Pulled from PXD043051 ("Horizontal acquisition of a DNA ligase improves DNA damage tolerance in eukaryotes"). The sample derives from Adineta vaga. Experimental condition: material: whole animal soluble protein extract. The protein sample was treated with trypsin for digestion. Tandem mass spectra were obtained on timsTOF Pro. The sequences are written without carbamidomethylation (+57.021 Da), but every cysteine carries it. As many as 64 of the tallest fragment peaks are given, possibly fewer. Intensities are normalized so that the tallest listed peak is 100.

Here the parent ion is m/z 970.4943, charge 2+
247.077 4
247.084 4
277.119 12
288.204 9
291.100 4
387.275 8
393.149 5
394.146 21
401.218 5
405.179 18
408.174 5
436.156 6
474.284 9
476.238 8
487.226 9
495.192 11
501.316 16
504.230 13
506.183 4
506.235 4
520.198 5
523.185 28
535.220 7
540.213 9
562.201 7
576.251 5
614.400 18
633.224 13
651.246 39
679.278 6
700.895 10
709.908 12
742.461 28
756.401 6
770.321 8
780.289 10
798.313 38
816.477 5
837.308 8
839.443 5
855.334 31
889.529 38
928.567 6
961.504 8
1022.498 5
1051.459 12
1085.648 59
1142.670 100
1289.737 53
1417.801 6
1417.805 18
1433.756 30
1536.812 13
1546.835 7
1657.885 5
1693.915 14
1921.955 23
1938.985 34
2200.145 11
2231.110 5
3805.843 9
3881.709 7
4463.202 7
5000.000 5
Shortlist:
* DMFEQFGPVFQLNVLR [99%]
Modifications: none | Monoisotopic mass: 1938.9662 Da | Share of listed intensity explained: 63% | Cleavages seen: 12 of 15 | Measured neutral mass: 1938.974 Da | Residues whose order the peaks leave open: D1-M2, P8-V9, L15-R16
Peak assignments: 247.08 = b2+; 277.12 = int FE; 288.20 = y2+; 387.28 = y3+; 394.15 = b3+; 401.22 = int FGPV; 405.18 = int FEQ; 495.19 = a4+; 501.32 = y4+; 523.19 = b4+; 614.40 = y5+; 651.25 = b5+; 700.90 = y12-NH3++; 742.46 = y6+; 770.32 = a6+; 798.31 = b6+; 855.33 = b7+; 889.53 = y7+; 961.50 = precursor-H2O++; 1051.46 = b9+; 1085.65 = y9+; 1142.67 = y10+; 1289.74 = y11+; 1417.80 = y12+; 1546.84 = y13+; 1693.92 = y14+